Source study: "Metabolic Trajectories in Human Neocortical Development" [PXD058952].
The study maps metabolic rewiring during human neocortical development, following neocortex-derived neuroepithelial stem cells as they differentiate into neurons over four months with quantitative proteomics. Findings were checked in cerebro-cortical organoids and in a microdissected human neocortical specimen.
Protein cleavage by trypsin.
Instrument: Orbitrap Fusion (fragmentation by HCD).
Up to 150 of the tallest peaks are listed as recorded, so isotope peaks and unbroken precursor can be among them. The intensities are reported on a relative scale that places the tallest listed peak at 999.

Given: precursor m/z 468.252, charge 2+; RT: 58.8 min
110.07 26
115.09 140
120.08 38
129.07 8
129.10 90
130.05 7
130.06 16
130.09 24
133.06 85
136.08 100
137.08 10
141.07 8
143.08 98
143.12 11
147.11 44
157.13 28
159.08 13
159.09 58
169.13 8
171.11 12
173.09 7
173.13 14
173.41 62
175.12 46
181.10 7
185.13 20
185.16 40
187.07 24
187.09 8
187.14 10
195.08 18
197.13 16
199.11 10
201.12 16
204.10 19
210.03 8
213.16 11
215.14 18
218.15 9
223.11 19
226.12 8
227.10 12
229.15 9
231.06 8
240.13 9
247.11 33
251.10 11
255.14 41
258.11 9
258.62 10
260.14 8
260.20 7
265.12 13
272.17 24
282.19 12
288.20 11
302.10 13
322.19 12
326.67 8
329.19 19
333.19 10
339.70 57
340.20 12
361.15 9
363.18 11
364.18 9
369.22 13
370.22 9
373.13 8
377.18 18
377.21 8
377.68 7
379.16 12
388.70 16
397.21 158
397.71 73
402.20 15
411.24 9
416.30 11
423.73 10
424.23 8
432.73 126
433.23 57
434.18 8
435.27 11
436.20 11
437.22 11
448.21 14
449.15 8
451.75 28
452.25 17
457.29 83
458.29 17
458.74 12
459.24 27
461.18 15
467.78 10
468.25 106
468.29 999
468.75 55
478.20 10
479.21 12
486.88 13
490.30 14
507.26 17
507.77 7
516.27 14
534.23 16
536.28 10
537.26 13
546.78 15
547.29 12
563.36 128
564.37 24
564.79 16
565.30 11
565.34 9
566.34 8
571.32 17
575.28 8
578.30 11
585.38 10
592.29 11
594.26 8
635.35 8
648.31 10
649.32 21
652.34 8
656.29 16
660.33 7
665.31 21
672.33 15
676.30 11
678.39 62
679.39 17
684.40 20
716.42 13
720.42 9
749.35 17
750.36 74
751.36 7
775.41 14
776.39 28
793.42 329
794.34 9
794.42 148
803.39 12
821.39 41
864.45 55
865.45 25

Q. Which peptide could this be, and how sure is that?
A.
#1 AADDFRLK: high, 95%

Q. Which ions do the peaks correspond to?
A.
mz,ion
115.09,a2
120.08,imm. F
129.10,y1-H2O
130.09,y1-NH3
143.08,b2
147.11,y1
159.08,int(AD-CO)
187.07,int(AD)
231.06,int(DD)
258.11,b3
260.20,y2
282.19,y4^2+
302.10,int(ADD)
339.70,y5^2+
340.20,y5^2+ M+1
373.13,b4
388.70,y6-NH3^2+
397.21,y6^2+
397.71,y6^2+ M+1
416.30,y3
423.73,y7-H2O^2+
424.23,y7-H2O^2+ M+1
432.73,y7^2+
433.23,y7^2+ M+1
459.24,parent-H2O^2+
468.25,parent^2+
468.75,parent^2+ M+1
534.23,int(DDFR)
563.36,y4
564.37,y4 M+1
676.30,b6
678.39,y5
679.39,y5 M+1
775.41,y6-H2O
776.39,y6-NH3
793.42,y6
794.42,y6 M+1
864.45,y7
865.45,y7 M+1

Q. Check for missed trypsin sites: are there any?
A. 1 missed, following R6.

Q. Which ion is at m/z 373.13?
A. m/z 373.13: b4, the first 4 residues (AADD), charge 1+.

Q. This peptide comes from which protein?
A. Keratin, type I cytoskeletal 24 (KRT24, Q2M2I5), residues 226 to 233; it is shared, with other genes numbering 6.